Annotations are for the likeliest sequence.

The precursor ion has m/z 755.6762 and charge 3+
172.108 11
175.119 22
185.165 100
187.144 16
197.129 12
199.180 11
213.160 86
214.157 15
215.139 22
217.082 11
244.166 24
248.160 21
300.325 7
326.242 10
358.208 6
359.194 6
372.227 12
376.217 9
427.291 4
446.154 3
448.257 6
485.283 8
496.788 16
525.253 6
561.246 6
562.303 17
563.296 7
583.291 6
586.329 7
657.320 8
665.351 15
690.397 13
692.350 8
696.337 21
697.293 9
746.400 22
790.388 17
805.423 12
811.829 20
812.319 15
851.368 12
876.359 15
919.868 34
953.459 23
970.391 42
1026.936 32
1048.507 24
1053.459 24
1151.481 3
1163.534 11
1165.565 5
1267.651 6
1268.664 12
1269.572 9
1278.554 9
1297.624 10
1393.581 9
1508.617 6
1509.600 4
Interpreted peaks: 248.16 is y2, 376.22 is y3, 562.30 is y4, 690.40 is y5, 805.42 is y6, 1048.51 is y9, 1163.53 is y10, 1278.55 is y11, 1393.58 is y12, 697.29 is y12++, 1508.62 is y13, 811.83 is y14++, 876.36 is y15++, 919.87 is y16++, 970.39 is y17++, 1026.94 is y18++, 213.16 is b2, 326.24 is b3, 427.29 is b4, 358.21 is y3-H2O, 359.19 is y3-NH3, 185.17 is a2, 187.14 is int LT-CO, 197.13 is int LT-H2O, 215.14 is int LT, 217.08 is int SE, 446.15 is int SEND
Assignment: VLLTSENDDDDGADDKWQTK
Conf.: high, 99%
Modifications: none; Backbone bonds with an ion: 15 of 19; From protein: Shugoshin 2A (Sgo2a, Q7TSY8); Species: Mus musculus; Observed mass: 2264.007 Da

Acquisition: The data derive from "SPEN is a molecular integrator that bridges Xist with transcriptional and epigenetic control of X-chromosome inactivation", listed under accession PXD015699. In terms of species, the sample is from Mus musculus. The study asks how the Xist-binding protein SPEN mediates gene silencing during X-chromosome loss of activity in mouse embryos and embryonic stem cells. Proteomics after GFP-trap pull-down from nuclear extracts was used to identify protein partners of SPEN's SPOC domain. The sample: material: nuclear extract; extract: GFP-trap immunoprecipitate. The protease used was trypsin. Which instrument and fragmentation? Q Exactive HF-X and HCD.